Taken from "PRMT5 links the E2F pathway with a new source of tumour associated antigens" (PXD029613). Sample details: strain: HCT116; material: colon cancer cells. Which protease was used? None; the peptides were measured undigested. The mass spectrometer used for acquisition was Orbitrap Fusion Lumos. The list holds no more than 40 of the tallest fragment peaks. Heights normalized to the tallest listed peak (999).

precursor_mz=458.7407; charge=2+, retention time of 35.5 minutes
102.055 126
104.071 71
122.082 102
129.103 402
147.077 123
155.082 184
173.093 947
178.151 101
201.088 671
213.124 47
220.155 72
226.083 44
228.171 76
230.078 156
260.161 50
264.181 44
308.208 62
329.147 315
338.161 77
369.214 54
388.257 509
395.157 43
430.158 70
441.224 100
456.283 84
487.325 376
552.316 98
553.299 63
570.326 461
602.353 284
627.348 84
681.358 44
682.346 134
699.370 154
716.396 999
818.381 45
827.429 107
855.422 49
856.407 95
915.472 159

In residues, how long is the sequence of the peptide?
Length: 9 residues.

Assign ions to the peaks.
y2 +GA (147.077), y3 +L (260.161), y4 +K (388.257), y5 +V (487.325), y6 +D (602.353), y7 +N (716.396), b2 +AE (201.088), b4 +ND (430.158), b8 (827.429), y7-NH3 (699.370), a2 (173.093), internal-VK (228.171), internal-ND (230.078), internal-NDV (329.147), internal-DVKL (456.283), immonium E (102.055)

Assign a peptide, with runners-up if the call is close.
{"AENDVKLGA": "secure"}

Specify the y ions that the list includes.
y2, y3, y4, y5, y6 and y7.